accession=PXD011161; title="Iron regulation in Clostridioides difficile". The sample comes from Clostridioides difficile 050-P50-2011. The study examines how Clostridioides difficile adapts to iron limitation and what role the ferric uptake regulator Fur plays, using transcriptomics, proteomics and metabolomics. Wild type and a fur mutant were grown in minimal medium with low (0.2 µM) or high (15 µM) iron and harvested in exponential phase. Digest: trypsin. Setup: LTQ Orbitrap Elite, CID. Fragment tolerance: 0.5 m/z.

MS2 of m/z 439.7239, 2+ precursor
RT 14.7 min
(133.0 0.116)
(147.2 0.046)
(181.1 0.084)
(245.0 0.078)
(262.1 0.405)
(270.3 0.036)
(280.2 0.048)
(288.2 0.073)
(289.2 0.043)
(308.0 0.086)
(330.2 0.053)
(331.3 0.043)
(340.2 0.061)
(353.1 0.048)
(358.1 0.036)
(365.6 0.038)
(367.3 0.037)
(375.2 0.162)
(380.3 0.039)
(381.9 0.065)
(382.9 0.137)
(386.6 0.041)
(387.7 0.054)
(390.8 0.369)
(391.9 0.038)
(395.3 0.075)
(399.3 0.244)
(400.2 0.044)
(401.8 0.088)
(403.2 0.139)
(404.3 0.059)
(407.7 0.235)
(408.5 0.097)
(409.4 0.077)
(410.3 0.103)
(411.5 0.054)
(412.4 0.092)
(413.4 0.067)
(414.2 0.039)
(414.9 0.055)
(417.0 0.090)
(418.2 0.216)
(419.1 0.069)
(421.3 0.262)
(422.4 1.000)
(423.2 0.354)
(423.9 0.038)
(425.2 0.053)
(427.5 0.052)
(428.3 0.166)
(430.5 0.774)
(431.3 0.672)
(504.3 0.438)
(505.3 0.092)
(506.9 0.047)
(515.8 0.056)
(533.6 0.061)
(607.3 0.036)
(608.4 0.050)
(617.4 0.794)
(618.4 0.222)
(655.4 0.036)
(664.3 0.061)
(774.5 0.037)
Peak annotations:
  147.2 y1
  289.2 y3
  403.2 y4
  504.3 y5
  617.4 y6
  382.9 y7^2
  262.1 b2
  375.2 b3
  245.0 b2-17
  358.1 b3-17
  430.5 p-18^2
  505.3 y5 isotope
  618.4 y6 isotope
Hits:
1) NM[+15.9949]ITNAAK	99%
Modified residues: oxidation on M2
Molecular formula: C35H63N11O13S
Monoisotopic mass: 877.4328 Da
Mass error: +0.6 ppm
Intensity explained: 36%
Backbone bonds with an ion: 6 of 7
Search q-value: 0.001